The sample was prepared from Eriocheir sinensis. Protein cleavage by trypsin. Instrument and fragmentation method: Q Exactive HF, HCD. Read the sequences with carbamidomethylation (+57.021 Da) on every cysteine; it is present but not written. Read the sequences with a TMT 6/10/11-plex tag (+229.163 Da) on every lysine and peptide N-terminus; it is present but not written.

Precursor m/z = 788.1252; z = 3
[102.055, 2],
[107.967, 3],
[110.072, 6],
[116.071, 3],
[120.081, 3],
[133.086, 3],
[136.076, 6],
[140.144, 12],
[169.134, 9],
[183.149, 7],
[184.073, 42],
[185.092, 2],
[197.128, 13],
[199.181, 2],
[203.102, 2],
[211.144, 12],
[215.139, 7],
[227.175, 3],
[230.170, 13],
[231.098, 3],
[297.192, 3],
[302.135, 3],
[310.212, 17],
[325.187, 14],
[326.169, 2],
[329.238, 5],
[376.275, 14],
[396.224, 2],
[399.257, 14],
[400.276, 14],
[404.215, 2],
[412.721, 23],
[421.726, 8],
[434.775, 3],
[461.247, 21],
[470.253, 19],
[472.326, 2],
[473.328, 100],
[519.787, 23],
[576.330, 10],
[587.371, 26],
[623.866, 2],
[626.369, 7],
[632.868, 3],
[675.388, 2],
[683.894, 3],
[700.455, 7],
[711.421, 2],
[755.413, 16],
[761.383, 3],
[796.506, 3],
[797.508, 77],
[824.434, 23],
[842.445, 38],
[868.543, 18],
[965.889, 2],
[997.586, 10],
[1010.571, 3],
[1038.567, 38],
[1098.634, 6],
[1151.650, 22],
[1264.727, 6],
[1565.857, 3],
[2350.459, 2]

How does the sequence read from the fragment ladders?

The precursor sits at m/z 788.1252 with charge 3+, so the neutral mass is 2361.354 Da.

Reading from the C-terminal end, the y series starts at water plus a proton (19.018):
y1 376.275: +357.257 = K(+229.16)
y2 473.328: +97.053 = P
y3 587.371: +114.043 = N
y4 700.455: +113.084 = L/I
y5 797.508: +97.053 = P
y6 868.543: +71.035 = A
y7 997.586: +129.043 = E
y8 1098.634: +101.048 = T
Taking the last y ion from MH+ leaves 1263.73 = an unresolved gap

Start at 1.007 (a proton) and follow the b series from the N-terminus:
b1 329.238: +328.231 = V with the terminal +229.16
b2 400.276: +71.038 = A
b4 626.369: +226.093 = a gap (could be E + P, in either order)
b5 755.413: +129.044 = E
b6 842.445: +87.032 = S
b8 1038.567: +196.122 = a gap (could be P + V, in either order)
b9 1151.650: +113.083 = L/I
b10 1264.727: +113.077 = L/I
b? 1565.857: +301.130 = an unresolved gap

Partial sequence: VA[226.093]ES[196.122]LLTEAPLNPK. Read L as L or I.

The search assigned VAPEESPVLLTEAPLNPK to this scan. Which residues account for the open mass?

The gap of 226.093 is PE, calculated 226.095.
The gap of 196.122 is PV, calculated 196.121.
The peptide's calculated mass is 2361.356 Da.

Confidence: almost certain, 99%
Annotation:
- 376.275: y1
- 473.328: y2
- 587.371: y3
- 700.455: y4
- 797.508: y5
- 399.257: y5 2+
- 868.543: y6
- 434.775: y6 2+
- 997.586: y7
- 1098.634: y8
- 329.238: b1
- 400.276: b2
- 626.369: b4
- 755.413: b5
- 842.445: b6
- 1038.567: b8
- 1151.650: b9
- 1264.727: b10
- 1565.857: b13
- 824.434: b6-H2O
- 1010.571: a8
- 169.134: internal-PV-CO
- 183.149: internal-PL-CO
- 185.092: internal-SP
- 197.128: internal-PV
- 199.181: internal-LL-CO
- 203.102: internal-TE-CO
- 211.144: internal-PL
- 215.139: internal-LT
- 227.175: internal-LL
- 231.098: internal-TE
- 302.135: internal-TEA
- 310.212: internal-PVL
- 325.187: internal-PLN
- 396.224: internal-APLN
- 102.055: immonium E
- 230.170: cleaved tag